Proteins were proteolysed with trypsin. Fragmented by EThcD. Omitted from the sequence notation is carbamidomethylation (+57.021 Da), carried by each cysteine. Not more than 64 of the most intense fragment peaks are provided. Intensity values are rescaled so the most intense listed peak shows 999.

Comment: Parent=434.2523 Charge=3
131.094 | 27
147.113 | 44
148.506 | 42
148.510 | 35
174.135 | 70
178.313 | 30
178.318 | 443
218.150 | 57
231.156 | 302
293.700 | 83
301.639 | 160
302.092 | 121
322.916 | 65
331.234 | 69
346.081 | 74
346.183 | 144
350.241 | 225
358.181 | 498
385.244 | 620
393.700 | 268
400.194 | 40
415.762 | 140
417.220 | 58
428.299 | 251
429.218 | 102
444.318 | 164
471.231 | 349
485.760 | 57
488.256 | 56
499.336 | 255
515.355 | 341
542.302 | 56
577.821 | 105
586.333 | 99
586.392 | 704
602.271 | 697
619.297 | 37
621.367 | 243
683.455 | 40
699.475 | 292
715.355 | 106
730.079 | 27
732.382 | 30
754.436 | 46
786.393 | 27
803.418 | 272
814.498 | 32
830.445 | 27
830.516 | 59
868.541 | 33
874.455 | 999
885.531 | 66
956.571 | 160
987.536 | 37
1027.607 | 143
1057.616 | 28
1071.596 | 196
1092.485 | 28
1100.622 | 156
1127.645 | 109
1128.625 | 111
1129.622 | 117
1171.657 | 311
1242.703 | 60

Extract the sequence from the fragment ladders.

The precursor has m/z 434.2523 and charge 3+, which gives a neutral mass of 1299.735 Da.

y-ion series, C-terminus onward, starting at 19.018 (water plus a proton):
y1 147.113: +128.095 = K
y2 218.150: +71.037 = A
y3 331.234: +113.084 = L/I
y4 444.318: +113.084 = L/I
y5 515.355: +71.037 = A
y6 586.392: +71.037 = A
y7 699.475: +113.083 = L/I
y8 830.516: +131.041 = M
Last y -> MH+ (whole peptide): 470.23 = unidentified residues

For the b series, read from the N-terminus and start from a proton (1.007):
b(n) 400.194: +399.187 = unidentified residues
b(n) 471.231: +71.037 = A
b(n) 602.271: +131.040 = M
b(n) 715.355: +113.084 = L/I
b(n) 786.393: +71.038 = A

That gives [399.187 Da]AMLAALLAK; these steps do not settle the rest. Mass does not tell L from I, so L stands for either.

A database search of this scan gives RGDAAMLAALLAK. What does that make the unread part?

399.187: RGDA, 399.187 by calculation
Calculated mass 1299.733 Da; observed 1299.735 Da.

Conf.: 0.99
Explained peaks:
c9+ 874.455
y6+ 586.392
b6+ 602.271
b7++ 358.181
b5+ 471.231
y5+ 515.355
c12+ 1171.657
c2+ 231.156
y7+ 699.475
c8+ 803.418
b8++ 393.700
z5+ 499.336
z4+ 428.299
y7++ 350.241
z11+ 1071.596
y4+ 444.318
b6++ 301.639
z10+ 956.571
c11+ 1100.622
c3+ 346.183
y8++ 415.762
z12+H+ 1129.622
z12+ 1128.625
b7+ 715.355
b12++ 577.821
b9++ 429.218
c12++ 586.333
y6++ 293.700
c1+ 174.135
y3+ 331.234
z9+ 885.531
y8+ 830.516
c4+ 417.220
y2+ 218.150
b10++ 485.760
b11++ 542.302
c5+ 488.256
y1+ 147.113
z7+ 683.455
b4+ 400.194
c10+ 987.536
c6+ 619.297
z8+ 814.498
c7+ 732.382
b8+ 786.393
z1+ 131.094